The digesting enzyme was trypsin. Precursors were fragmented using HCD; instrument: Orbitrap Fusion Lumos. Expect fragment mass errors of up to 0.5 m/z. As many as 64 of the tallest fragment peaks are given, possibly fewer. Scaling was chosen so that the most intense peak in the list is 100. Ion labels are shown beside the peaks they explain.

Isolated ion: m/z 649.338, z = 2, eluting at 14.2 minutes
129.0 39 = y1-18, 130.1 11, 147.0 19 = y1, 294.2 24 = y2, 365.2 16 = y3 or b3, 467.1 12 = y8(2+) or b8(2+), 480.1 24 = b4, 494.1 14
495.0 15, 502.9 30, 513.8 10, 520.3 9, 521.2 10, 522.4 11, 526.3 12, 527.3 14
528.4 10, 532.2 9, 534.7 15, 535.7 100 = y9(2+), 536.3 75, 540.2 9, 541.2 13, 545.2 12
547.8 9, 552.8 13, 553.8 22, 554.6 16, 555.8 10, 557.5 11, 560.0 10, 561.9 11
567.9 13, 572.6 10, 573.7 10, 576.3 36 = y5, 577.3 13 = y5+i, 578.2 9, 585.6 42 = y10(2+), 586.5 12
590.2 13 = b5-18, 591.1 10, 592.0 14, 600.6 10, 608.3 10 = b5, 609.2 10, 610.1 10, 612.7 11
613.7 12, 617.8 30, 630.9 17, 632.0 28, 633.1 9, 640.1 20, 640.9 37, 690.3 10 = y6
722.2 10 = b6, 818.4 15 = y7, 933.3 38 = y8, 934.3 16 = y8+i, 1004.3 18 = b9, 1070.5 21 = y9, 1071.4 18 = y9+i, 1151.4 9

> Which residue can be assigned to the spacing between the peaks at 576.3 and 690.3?
The peaks are 114.0 apart, matching asparagine (N) with residue mass 114.0.

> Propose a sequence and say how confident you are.
KVHDQNPNAFK (0.99)

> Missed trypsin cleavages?
Missed after K1; count 1.

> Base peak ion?
The peak at m/z 535.7 belongs to y9(2+), i.e. the last 9 residues (HDQNPNAFK), charge 2+.

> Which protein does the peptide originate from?
Calponin-homology (CH) domain-containing protein (A0A913Y770), residues 81 to 91 (not unique: other genes encoding it, 1).

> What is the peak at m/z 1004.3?
mz=1004.3; ion=b9; description=the first 9 residues (KVHDQNPNA), charge 1+